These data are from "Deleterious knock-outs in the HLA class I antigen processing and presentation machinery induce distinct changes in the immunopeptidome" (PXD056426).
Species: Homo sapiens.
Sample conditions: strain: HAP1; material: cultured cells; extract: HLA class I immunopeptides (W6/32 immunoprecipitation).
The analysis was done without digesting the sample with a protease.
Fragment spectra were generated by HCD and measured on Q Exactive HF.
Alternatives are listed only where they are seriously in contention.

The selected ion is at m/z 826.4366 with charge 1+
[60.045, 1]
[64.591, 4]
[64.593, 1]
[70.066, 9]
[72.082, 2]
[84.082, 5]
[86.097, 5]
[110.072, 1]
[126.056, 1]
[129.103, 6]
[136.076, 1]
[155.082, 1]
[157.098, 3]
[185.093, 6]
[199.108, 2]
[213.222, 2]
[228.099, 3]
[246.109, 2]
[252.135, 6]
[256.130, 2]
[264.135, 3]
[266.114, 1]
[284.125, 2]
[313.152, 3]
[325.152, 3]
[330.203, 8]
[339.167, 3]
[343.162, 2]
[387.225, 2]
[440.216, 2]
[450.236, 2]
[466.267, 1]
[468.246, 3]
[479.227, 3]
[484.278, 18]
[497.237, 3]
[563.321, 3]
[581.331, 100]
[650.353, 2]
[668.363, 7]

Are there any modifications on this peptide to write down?
No, nothing to report.

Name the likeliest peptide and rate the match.
SASPPGPTL
Confidence: secure, 98%

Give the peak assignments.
[(60.045, "a1"), (70.066, "imm(P)"), (86.097, "imm(L/I)"), (155.082, "int. PG"), (157.098, "int. SP-CO"), (185.093, "int. SP"), (199.108, "int. PT"), (246.109, "b3"), (252.135, "int. PPG"), (256.130, "int. ASP"), (325.152, "b4-H2O"), (330.203, "y3"), (339.167, "int. SPPG"), (343.162, "b4"), (387.225, "y4"), (440.216, "b5"), (450.236, "int. PPGPT"), (466.267, "y5-H2O"), (479.227, "b6-H2O"), (484.278, "y5"), (497.237, "b6"), (563.321, "y6-H2O"), (581.331, "y6"), (650.353, "y7-H2O"), (668.363, "y7")]

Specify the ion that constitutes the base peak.
Peak at m/z 581.331, assigned y6: the last 6 residues (PPGPTL), charge 1+.

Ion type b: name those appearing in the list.
b3, b4, b5 and b6.